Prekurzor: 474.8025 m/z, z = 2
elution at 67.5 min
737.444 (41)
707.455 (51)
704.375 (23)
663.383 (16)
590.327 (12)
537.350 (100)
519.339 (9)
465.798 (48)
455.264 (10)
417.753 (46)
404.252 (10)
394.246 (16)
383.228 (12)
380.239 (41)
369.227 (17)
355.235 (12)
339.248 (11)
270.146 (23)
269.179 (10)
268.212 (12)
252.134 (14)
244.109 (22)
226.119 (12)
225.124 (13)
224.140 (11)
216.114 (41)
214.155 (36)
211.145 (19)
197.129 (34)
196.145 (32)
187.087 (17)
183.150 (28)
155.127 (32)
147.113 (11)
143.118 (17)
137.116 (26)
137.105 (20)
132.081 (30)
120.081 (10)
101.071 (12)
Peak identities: [(101.071, "a1"), (137.116, "y1-H2O"), (155.127, "y1"), (214.155, "a2"), (224.140, "b2-H2O"), (225.124, "b2-NH3"), (252.134, "int(PTA-H2O)"), (268.212, "y2"), (269.179, "y5(2+)"), (270.146, "int(PTA)"), (339.248, "y3"), (383.228, "int(LPTA)"), (394.246, "b4-H2O"), (465.798, "precursor-H2O(2+)"), (519.339, "y5-H2O"), (537.350, "y5"), (663.383, "b7-H2O"), (707.455, "y7")]
Plausible peptides: {"QLGLPTALK(+8.01)": 0.99}
Modifications: a heavy SILAC label on K9; Chemical formula: C37[13C]6H77N9[15N]2O12; Theoretical neutral mass: 947.5895 Da; Precursor mass error: +1.0 ppm; Share of listed intensity explained: 47%; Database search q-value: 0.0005; Species: Homo sapiens; Neutral mass: 947.590 Da

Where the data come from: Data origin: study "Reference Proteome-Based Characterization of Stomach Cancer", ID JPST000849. Sample organism: Homo sapiens. Sample conditions: strain: MKN-45; material: cells; health: stomach cancer; fraction: fraction 7. Cleaved with trypsin. The fragmentation method was HCD, and the measurements were made on Q Exactive.